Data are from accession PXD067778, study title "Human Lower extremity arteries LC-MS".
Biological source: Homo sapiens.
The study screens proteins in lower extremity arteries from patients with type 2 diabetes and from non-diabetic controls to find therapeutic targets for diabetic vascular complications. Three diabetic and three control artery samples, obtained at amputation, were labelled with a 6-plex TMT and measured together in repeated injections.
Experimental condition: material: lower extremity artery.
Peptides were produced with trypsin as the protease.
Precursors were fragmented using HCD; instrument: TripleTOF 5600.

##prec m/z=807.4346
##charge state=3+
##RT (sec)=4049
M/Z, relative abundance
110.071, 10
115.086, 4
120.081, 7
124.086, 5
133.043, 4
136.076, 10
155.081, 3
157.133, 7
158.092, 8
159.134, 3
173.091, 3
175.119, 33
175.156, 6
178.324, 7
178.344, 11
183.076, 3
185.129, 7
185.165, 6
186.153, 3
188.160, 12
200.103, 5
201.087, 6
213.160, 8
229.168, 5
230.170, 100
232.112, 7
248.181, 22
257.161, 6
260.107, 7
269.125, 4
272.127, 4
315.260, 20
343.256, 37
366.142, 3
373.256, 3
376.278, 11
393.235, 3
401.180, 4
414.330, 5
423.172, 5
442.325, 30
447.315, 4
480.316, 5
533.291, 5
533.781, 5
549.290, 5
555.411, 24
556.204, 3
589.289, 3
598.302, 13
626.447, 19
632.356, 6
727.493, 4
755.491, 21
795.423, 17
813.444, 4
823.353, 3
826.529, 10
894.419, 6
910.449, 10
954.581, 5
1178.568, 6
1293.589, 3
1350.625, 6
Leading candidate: [TMT6plex]-LVLAEAQVGDERDYVC[Carbamidomethyl]VVR
Probability correct: 0.99
Theoretical neutral mass: 2419.2732 Da
Precursor mass error: +3.6 ppm
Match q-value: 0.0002
Source protein: Basal cell adhesion molecule (BCAM, P50895)
Organism: Homo sapiens
Peaks accounted for: 175.119 y_1 | 373.256 y_3 | 533.291 y_4 | 632.356 y_5 | 795.423 y_6 | 910.449 y_7 | 533.781 y_8^2 | 598.302 y_9^2 | 343.256 b_1 | 442.325 b_2 | 555.411 b_3 | 626.447 b_4 | 755.491 b_5 | 826.529 b_6 | 954.581 b_7 | 813.444 b_13^2 | 158.092 y_1-NH3 | 257.161 y_2-NH3 | 1178.568 y_9-NH3 | 1293.589 y_10-NH3 | 1350.625 y_11-NH3 | 315.260 a_1 | 414.330 a_2 | 727.493 a_5 | 157.133 internal LA-CO | 173.091 internal AE-CO | 183.076 internal AE-H2O | 185.129 internal LA | 185.165 internal VL-CO | 200.103 internal AQ | 201.087 internal AE | 213.160 internal VL | 232.112 internal VC[Carbamidomethyl]-CO | 260.107 internal VC[Carbamidomethyl] | 272.127 internal AEA | 401.180 internal DER | 423.172 internal YVC[Carbamidomethyl] | 133.043 immonium C(cam) | 136.076 immonium Y | 230.170 intact tag